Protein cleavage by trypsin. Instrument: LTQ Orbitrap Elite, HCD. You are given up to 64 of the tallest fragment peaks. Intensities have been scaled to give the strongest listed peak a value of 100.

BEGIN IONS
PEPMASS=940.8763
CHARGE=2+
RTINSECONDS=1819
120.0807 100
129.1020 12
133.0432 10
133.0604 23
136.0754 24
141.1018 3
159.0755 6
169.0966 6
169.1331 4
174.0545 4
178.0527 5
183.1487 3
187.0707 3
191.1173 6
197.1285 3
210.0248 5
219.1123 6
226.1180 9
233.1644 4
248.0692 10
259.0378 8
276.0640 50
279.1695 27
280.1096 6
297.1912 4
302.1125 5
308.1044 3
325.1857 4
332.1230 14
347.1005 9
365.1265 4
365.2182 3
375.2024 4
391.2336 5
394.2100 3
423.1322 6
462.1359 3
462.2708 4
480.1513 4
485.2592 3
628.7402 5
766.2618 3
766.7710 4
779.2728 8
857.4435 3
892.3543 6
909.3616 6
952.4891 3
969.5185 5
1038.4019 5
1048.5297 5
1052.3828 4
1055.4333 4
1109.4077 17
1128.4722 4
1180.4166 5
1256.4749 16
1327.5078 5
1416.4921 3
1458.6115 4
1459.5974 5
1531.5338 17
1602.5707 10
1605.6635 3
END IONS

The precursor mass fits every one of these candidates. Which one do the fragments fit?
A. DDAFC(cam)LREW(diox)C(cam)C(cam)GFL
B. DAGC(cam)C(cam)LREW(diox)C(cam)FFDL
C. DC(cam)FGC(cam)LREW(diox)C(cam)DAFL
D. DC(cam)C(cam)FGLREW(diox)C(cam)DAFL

Choose C, DC(cam)FGC(cam)LREW(diox)C(cam)DAFL.

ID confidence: probable
Marked peaks:
120.08,imm. F
133.04,imm. C(cam)
159.08,internal DA-CO
187.07,internal DA
191.12,internal AF-CO
219.11,internal AF
248.07,a2+
276.06,b2+
279.17,y2+
280.11,internal C(cam)F-CO
308.10,internal C(cam)F
347.10,internal C(cam)DA
365.13,internal C(cam)FG
423.13,b3+
462.14,b4-H2O+
480.15,b4+
628.74,b9++
766.26,b11++
892.35,b7-NH3+
909.36,b7+
1038.40,b8+
1128.47,y8+
1256.47,b9+
1416.49,b10+
1458.61,y11+
1531.53,b11+
1602.57,b12+
1605.66,y12+